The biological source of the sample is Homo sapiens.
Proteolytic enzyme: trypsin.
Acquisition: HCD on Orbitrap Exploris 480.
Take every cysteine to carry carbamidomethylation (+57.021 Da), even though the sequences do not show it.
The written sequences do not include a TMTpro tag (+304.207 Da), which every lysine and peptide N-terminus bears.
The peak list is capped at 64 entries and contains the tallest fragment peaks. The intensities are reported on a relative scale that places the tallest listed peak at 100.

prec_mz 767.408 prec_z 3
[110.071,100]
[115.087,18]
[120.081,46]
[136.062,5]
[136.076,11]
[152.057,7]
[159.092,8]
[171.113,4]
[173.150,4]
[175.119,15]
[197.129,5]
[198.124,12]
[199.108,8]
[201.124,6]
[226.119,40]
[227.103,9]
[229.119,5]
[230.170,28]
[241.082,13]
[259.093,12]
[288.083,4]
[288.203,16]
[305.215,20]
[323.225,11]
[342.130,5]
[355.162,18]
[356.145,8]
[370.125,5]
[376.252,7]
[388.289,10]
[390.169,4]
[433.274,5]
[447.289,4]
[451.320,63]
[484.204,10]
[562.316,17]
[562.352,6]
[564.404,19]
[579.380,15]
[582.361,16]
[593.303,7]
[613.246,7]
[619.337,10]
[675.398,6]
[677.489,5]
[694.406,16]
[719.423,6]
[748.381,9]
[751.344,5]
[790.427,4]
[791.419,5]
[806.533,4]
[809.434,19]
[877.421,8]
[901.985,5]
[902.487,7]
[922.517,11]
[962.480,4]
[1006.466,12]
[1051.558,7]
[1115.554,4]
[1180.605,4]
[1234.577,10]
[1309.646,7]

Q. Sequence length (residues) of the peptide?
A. The peptide has 15 residues.

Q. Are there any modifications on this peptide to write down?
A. Yes, the following: oxidation on M11.

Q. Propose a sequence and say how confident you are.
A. GAGEEEEIDIM(ox)ELLK
Estimated probability: 98%
Other candidates: none close

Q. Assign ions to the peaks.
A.
tag ion: 305.215
b2: 433.274
y1: 451.320
y2: 564.404
b4: 619.337
y3: 677.489
b5: 748.381
y4: 806.533
b6: 877.421
b7: 1006.466
b9: 1234.577

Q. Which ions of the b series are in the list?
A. b2, b4, b5, b6, b7 and b9.

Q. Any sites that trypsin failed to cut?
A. Missed cleavages: none.

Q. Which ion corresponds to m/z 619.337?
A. The ion observed at m/z 619.337 is b4. It represents the first 4 residues (GAGE), charge 1+.